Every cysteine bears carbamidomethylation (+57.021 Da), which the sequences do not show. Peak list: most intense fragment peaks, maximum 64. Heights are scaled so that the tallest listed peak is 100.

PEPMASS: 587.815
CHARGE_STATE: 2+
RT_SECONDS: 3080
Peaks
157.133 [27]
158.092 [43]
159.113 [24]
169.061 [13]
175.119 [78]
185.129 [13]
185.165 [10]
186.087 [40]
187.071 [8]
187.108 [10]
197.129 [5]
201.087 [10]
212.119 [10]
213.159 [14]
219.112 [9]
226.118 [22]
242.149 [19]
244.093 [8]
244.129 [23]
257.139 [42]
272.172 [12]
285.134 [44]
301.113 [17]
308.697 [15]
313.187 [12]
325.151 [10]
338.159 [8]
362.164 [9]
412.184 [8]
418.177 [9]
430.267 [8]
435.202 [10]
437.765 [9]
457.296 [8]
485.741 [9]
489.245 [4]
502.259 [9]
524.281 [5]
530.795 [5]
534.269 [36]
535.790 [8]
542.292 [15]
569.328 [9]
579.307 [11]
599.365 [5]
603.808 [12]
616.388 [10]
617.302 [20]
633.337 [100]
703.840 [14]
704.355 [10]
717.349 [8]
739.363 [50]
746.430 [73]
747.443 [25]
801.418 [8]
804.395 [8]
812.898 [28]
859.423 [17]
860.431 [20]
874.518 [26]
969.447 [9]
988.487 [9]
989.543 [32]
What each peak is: 633.337 = y5, 175.119 = y1, 158.092 = a2, 186.087 = b2, 534.269 = y4, 989.543 = y8, 874.518 = y7, 244.129 = int(DK), 301.113 = b3, 542.292 = b5, 213.159 = int(IV), 169.061 = b2-NH3, 579.307 = parent-NH3++, 185.165 = int(IV-CO), 435.202 = y3, 437.765 = y7++, 418.177 = y3-NH3, 412.184 = b4-NH3, 187.071 = int(AD), 524.281 = b5-H2O, 530.795 = y9++
Top hit: NADKIVVMER
ID confidence: 99%
PTMs: none
Monoisotopic mass: 1173.6176 Da
Intensity explained: 42%
Cleavages seen: 7 of 9
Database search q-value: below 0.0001
Organism: Ruegeria pomeroyi
Neutral mass: 1173.615 Da
Order not shown by the fragments: K4-I5, M8-E9

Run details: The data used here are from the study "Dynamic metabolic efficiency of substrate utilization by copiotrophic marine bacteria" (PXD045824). Organisms in this study: Alteromonas macleodii and Ruegeria pomeroyi DSS-3. Recorded for this sample: strain: DSS-3; material: cells; medium: acetate. The enzyme used for digestion was trypsin. Acquisition was done on Orbitrap Fusion.